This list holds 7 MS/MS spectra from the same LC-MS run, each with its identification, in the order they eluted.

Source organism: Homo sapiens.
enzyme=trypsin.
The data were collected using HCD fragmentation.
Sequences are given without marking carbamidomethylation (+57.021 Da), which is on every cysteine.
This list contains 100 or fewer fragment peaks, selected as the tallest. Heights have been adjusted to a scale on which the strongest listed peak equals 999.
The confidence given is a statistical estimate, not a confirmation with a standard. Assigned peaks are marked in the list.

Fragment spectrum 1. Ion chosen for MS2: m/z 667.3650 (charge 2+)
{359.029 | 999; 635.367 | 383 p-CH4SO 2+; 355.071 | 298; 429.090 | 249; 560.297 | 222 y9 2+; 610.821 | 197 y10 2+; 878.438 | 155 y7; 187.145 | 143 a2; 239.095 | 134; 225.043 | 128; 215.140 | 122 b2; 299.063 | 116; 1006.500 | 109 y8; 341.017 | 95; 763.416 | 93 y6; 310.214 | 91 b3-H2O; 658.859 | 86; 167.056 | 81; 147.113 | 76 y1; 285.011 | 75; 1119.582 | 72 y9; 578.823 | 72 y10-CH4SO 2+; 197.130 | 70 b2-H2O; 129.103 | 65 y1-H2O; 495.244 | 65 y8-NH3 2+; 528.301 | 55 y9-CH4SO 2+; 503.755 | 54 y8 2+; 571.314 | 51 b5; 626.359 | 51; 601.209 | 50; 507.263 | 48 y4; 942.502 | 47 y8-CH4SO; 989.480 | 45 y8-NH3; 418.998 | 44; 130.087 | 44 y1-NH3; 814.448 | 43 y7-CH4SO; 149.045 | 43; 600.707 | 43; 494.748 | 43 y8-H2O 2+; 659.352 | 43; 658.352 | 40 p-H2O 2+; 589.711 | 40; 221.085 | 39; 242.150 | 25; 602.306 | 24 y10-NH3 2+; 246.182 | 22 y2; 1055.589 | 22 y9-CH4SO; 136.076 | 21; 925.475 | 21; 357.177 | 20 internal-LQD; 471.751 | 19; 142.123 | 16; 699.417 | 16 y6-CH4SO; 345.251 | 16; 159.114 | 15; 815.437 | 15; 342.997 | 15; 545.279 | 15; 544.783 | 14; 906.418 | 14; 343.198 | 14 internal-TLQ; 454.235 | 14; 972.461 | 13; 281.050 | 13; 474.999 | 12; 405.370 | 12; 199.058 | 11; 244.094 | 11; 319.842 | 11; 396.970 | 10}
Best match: ITLQDKQNM[Oxidation]VK (99%)
Modified residues: oxidation on M9
Precursor mass error: +6.2 ppm

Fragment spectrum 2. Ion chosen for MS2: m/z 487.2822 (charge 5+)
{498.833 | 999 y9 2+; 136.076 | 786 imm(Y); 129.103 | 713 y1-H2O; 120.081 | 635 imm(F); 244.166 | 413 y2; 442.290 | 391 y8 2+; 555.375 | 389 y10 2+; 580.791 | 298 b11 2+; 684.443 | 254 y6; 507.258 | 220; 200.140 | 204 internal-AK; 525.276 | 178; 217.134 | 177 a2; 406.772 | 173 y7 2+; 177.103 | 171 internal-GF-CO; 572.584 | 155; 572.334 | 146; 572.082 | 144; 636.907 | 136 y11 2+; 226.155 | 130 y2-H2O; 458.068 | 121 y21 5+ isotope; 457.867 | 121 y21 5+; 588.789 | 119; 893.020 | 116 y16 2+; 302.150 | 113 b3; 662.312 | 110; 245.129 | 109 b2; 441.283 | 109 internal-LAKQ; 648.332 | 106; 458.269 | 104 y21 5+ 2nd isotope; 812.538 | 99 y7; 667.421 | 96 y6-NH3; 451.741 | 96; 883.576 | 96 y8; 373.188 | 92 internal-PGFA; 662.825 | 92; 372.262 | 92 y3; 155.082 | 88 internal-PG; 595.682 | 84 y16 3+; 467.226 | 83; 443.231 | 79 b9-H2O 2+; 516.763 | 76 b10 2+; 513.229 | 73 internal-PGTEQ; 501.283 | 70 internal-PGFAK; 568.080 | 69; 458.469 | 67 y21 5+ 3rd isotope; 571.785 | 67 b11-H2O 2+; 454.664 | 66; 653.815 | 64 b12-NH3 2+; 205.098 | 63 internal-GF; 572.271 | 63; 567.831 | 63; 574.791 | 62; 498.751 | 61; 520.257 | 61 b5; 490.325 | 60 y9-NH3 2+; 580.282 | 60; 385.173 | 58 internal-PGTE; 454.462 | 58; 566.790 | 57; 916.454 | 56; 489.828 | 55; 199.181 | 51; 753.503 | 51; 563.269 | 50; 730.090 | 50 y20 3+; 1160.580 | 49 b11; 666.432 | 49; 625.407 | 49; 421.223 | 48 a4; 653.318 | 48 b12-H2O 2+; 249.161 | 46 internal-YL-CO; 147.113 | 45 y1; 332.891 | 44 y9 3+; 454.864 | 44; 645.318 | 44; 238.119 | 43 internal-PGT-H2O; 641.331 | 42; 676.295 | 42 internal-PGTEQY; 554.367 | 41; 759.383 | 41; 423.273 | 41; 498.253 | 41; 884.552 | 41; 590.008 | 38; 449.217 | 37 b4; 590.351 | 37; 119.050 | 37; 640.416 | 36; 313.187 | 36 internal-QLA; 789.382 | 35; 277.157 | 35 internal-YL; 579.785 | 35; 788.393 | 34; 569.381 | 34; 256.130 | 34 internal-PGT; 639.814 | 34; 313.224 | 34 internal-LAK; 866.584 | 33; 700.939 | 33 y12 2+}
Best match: FPGFAKPGTEQYLLAKQLAKPK (99%)
Modified residues: none
Precursor mass error: +4.9 ppm

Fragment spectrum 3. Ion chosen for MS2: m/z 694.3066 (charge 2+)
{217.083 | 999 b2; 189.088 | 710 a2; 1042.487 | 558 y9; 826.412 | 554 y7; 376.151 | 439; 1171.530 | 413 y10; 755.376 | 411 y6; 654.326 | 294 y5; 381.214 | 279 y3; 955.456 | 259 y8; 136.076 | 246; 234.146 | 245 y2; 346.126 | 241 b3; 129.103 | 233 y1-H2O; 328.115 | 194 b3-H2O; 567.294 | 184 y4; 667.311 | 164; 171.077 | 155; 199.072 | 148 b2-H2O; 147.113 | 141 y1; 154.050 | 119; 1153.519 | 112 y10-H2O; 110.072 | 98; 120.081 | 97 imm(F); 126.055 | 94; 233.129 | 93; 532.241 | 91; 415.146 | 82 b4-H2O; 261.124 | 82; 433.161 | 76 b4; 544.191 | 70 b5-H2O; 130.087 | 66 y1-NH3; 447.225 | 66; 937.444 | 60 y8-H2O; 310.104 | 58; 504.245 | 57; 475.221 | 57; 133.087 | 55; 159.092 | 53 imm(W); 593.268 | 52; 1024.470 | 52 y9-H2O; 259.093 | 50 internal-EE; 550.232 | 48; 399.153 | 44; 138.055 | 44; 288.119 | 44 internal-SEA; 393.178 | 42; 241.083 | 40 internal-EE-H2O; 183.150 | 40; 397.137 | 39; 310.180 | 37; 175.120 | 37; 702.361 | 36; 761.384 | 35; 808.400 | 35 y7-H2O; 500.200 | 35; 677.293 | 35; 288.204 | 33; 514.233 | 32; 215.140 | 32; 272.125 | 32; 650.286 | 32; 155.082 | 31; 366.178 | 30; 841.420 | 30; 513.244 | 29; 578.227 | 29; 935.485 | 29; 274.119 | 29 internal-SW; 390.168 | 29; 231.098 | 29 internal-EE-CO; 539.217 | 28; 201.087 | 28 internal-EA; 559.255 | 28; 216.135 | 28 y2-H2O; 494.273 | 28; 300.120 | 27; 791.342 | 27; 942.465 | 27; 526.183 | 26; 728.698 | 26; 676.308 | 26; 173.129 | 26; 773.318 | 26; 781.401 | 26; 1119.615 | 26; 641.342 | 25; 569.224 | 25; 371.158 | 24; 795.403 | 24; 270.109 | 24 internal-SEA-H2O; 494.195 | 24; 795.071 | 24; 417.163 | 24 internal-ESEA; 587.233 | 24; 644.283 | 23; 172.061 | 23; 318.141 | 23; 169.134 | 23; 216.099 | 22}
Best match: SEESEATSWFSK (99%)
Modified residues: none
Precursor mass error: +3.4 ppm

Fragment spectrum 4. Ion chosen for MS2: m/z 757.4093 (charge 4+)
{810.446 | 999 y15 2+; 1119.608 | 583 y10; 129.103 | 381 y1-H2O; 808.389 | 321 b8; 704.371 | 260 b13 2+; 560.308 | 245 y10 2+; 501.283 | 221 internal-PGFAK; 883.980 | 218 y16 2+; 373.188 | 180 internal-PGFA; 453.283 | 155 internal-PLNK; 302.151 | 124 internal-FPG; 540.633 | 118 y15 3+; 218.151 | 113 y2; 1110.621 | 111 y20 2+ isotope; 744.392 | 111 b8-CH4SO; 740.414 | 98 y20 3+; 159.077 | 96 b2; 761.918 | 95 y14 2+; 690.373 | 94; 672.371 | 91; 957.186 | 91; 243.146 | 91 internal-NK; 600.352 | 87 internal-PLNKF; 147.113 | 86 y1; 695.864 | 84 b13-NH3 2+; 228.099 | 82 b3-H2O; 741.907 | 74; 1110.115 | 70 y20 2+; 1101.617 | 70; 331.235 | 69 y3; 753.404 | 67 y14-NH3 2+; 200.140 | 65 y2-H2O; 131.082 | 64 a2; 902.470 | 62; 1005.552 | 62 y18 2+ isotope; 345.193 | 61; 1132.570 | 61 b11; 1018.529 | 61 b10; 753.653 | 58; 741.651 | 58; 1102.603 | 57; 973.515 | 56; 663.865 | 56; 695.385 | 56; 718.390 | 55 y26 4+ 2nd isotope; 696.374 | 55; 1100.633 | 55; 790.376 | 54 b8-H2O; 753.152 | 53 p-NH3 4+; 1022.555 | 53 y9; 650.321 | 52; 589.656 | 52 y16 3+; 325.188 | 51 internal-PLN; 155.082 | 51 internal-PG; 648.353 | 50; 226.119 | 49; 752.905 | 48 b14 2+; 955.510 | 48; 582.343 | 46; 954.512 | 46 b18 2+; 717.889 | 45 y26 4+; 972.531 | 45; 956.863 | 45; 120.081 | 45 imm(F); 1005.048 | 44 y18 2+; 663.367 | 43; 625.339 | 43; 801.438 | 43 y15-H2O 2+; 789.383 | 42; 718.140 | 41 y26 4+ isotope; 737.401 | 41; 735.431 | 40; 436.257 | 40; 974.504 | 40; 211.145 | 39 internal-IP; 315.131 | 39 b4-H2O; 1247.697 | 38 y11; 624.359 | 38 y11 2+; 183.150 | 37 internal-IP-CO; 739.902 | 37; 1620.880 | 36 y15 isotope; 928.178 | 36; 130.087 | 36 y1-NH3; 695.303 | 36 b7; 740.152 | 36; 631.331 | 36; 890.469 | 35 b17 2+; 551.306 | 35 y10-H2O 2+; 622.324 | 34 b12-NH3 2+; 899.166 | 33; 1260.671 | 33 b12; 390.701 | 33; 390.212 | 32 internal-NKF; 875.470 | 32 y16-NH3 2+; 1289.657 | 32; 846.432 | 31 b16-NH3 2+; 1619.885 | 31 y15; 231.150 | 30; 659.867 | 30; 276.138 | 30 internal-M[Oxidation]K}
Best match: ASSSSM[Oxidation]KIPLNKFPGFAKPGTEQYLLAK (99%)
Modified residues: oxidation on M6
Precursor mass error: +4.4 ppm

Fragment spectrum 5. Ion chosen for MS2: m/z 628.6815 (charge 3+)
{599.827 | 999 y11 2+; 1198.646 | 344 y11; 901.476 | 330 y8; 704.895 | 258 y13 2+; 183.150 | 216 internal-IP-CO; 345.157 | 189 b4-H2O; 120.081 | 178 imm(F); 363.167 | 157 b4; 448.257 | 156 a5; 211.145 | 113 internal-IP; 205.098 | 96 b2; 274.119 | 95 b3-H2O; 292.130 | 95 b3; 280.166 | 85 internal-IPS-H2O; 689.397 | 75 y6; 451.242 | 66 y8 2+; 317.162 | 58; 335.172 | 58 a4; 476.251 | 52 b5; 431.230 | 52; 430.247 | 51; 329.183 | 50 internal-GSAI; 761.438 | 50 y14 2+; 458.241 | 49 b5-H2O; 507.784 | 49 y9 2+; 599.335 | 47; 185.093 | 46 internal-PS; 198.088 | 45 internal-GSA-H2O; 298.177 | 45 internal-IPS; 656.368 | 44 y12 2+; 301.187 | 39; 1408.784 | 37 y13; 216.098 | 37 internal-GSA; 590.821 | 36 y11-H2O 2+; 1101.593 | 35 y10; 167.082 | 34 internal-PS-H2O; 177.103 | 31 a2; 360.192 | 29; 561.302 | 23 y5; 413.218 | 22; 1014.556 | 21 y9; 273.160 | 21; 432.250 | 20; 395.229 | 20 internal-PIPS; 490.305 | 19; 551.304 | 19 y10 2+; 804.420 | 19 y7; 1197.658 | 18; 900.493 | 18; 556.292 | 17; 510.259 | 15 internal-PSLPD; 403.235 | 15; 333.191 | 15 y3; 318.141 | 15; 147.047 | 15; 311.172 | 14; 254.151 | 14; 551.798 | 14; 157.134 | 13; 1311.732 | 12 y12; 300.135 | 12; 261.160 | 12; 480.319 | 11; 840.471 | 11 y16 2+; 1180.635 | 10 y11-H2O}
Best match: FGSAIPIPSLPDKQ[Deamidated]VTGR (99%)
Modified residues: deamidation on Q14
Precursor mass error: +3.9 ppm

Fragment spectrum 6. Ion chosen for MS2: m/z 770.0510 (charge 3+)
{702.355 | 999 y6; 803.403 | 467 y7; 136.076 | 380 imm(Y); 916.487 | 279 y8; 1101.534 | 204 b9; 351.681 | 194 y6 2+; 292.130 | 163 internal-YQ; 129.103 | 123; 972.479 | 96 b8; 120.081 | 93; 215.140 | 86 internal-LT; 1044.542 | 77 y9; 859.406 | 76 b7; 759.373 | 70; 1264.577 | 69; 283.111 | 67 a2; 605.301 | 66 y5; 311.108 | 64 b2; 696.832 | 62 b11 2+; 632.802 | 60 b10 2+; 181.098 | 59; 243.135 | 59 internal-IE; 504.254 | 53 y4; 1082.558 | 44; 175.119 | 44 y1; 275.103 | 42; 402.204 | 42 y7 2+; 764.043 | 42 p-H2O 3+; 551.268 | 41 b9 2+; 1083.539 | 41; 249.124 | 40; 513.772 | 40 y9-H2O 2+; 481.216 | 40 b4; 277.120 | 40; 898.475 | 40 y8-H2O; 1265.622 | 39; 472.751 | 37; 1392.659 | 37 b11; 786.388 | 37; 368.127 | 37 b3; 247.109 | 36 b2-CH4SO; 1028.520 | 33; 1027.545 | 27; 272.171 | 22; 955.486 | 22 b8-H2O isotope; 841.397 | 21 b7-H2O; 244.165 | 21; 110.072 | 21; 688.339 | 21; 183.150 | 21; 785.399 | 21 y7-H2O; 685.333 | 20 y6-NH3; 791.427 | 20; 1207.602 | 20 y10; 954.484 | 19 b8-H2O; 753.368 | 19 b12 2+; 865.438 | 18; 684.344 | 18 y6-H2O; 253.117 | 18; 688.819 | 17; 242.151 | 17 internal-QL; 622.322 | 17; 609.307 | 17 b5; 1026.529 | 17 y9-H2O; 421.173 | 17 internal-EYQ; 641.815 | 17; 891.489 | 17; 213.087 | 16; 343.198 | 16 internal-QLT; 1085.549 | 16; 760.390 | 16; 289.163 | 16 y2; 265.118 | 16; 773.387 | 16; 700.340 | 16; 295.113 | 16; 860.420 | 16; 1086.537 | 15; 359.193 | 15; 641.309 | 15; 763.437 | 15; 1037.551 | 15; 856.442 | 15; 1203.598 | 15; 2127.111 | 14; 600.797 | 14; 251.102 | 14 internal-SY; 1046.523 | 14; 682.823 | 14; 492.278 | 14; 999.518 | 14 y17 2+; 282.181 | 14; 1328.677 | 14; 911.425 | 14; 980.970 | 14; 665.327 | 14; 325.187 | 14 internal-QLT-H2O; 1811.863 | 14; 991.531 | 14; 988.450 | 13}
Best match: M[Oxidation]YGLKSYIEYQLTPTNTNR (99%)
Modified residues: oxidation on M1
Precursor mass error: +4.6 ppm

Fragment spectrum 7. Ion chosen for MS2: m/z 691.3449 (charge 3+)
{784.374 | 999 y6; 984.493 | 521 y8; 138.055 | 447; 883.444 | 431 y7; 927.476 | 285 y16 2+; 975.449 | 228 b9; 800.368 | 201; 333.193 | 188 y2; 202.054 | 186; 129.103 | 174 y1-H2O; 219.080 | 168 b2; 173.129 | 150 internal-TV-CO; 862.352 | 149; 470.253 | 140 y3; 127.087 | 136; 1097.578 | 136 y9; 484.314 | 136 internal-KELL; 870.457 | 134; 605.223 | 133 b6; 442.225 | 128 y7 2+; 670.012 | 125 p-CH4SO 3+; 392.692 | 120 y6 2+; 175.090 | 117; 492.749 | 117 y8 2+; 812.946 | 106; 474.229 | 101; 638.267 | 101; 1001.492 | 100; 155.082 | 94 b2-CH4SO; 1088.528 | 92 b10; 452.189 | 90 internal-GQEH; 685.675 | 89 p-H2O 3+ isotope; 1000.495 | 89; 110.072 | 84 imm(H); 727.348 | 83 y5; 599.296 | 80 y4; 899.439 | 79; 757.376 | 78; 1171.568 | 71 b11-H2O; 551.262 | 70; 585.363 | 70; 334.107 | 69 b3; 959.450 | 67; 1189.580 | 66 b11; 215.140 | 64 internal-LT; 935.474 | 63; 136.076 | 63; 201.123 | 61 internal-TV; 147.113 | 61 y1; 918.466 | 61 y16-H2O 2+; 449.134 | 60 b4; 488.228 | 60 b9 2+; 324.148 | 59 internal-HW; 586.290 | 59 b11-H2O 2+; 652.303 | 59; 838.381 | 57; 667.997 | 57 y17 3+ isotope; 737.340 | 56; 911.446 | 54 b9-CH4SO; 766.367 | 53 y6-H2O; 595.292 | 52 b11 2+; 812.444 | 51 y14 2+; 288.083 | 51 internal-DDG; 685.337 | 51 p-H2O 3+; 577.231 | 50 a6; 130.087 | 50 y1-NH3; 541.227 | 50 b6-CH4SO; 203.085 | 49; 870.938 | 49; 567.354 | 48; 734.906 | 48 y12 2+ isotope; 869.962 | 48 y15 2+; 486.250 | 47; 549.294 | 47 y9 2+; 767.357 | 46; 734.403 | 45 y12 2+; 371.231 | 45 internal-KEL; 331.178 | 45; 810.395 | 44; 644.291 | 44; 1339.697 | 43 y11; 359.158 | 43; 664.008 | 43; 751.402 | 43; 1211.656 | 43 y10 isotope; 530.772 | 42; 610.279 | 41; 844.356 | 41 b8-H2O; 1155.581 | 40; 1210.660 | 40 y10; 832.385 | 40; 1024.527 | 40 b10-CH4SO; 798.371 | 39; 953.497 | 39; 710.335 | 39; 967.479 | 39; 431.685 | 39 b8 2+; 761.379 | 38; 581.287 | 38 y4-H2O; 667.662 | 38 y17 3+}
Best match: AM[Oxidation]DDGVKELLTVGQEHWK (99%)
Modified residues: oxidation on M2
Precursor mass error: +4.1 ppm